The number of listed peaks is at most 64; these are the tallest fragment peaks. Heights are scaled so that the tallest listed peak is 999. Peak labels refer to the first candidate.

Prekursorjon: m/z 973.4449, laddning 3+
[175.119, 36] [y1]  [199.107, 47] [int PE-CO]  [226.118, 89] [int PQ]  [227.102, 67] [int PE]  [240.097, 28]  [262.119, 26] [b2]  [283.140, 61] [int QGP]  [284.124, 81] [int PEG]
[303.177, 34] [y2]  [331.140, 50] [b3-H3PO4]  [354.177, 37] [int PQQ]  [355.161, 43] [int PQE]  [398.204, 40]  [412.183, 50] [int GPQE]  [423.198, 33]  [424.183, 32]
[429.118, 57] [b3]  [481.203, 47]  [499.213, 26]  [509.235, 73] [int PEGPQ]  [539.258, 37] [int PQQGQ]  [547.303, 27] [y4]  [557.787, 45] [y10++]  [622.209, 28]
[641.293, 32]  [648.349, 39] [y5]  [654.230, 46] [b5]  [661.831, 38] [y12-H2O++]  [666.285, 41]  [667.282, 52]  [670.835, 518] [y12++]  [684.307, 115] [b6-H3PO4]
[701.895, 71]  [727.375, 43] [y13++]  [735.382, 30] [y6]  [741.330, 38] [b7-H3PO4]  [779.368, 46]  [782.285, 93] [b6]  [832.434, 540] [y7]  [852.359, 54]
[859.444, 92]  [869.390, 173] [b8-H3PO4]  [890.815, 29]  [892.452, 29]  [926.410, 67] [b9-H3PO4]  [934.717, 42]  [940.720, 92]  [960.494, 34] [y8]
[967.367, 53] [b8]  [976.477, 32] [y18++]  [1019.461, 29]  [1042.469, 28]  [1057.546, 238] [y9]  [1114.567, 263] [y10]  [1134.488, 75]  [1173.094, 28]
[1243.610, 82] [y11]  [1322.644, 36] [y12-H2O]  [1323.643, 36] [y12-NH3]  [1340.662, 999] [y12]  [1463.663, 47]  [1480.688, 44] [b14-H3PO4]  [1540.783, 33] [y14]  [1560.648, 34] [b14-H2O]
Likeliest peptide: NFS[Phospho]PQQGQGPQESLPEGPQPSTMIQR
Est. probability: 0.99
Chemical formula: C120H189N36O45PS | Calculated monoisotopic mass: 2917.3066 Da | Error: +2.2 ppm | Bond coverage: 18 of 25

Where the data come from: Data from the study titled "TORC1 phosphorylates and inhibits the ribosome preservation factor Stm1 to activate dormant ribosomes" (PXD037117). Species in the dataset: Saccharomyces cerevisiae and Homo sapiens. Experimental condition: extract: phosphopeptides (Fe(III)-IMAC enrichment). Note that the instrument was Orbitrap Fusion Lumos.